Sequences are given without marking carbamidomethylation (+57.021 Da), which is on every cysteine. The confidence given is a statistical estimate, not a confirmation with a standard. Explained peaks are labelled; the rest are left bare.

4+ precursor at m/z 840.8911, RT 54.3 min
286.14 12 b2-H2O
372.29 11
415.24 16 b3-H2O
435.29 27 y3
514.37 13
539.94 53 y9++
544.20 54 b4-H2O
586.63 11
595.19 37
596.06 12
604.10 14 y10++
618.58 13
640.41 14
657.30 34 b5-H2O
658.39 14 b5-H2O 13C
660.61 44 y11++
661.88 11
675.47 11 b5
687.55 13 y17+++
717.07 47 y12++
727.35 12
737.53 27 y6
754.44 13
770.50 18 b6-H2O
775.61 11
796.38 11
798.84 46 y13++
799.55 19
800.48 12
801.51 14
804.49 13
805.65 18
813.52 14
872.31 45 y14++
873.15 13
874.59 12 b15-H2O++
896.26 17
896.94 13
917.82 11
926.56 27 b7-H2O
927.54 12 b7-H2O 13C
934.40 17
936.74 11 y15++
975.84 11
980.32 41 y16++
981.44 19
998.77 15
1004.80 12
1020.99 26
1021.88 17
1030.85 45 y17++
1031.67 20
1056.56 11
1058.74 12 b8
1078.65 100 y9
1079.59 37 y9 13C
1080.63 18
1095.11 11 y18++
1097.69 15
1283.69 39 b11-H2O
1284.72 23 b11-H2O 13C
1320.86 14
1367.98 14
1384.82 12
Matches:
  E(+14.02)CEEIIRNGGETSEM(+15.99)YLIQPEDSSKPYR: weak
  ECE(+14.02)EIIRNGGETSEM(+15.99)YLIQPEDSSKPYR: very weak
  ECEE(+14.02)IIRNGGETSEM(+15.99)YLIQPEDSSKPYR: very weak
Too few site-determining ions to place the modification firmly.
Neutral mass: 3359.535 Da

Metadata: This sample is of Ovis aries origin. Recorded for this sample: strain: Ile-de-France; material: granulosa cells from preovulatory follicles; fraction: gel band 2. The protein sample was treated with trypsin for digestion. The instrument in this experiment was LTQ Orbitrap Velos. The fragment scans are low resolution (about ±0.5 m/z).